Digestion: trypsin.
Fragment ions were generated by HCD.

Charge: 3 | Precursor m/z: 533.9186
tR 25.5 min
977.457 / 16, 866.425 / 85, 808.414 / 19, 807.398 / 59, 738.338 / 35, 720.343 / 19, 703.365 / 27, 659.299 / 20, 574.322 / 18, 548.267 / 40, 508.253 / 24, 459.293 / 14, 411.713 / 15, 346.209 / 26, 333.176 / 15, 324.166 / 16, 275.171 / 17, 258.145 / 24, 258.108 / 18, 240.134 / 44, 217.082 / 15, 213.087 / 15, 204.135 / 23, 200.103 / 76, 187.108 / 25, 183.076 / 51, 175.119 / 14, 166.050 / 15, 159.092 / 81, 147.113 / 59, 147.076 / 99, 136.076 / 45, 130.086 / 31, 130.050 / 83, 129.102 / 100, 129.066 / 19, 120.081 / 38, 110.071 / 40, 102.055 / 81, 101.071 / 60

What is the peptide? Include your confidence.
1. HIQETEWQSQEGK (confidence 0.99)

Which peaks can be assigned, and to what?
y1-H2O 129.102, W immonium 159.092, E immonium 102.055, Q immonium 101.071, y1 147.113, H immonium 110.071, y5 548.267, b6 738.338, y1-NH3 130.086, y2-NH3 187.108, b4 508.253, y2 204.135, y6-NH3 659.299, b6-H2O 720.343, y3 333.176
Apparently also in the isolation window: AQYEDIAQK (2+, m/z 533.26): b2 200.103, y2 275.171, y3 346.209, y4 459.293, y5 574.322, y6 703.365, y7 866.425